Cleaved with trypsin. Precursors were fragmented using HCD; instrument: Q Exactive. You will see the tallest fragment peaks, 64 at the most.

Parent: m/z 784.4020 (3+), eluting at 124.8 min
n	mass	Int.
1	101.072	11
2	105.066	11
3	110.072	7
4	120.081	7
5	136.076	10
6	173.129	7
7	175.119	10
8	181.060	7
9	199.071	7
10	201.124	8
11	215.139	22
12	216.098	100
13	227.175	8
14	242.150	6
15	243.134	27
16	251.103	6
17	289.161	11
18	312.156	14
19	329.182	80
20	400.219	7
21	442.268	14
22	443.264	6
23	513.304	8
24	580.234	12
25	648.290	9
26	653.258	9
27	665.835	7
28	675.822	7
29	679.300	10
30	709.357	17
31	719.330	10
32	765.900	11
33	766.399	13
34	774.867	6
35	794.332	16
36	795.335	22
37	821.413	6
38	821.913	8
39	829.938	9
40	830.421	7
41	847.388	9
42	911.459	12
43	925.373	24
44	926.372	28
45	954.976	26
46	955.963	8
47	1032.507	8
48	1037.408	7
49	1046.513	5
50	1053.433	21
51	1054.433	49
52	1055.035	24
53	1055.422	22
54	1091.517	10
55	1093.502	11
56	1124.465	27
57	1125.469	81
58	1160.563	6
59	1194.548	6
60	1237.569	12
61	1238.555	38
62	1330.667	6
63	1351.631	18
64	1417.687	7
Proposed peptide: IESLSYQLSGLQK(cam)QASAAEDR (favoured) / LESLSYQLSGLQK(cam)QASAAEDR (outside chance)
Observed mass: 2350.184 Da
Peak annotations (first sequence): 175.119 y1, 648.290 y6, 719.330 y7, 847.388 y8, 1032.507 y9, 1160.563 y10, 1330.667 y12, 665.835 y12^2, 1417.687 y13, 709.357 y13^2, 765.900 y14^2, 829.938 y15^2, 911.459 y16^2, 954.976 y17^2, 1055.035 y19^2, 243.134 b2, 821.413 b7, 1046.513 y19-NH3^2, 312.156 b3-H2O, 215.139 a2, 329.182 int QLS, 101.072 Q immonium, 136.076 Y immonium, 766.399 y14^2+i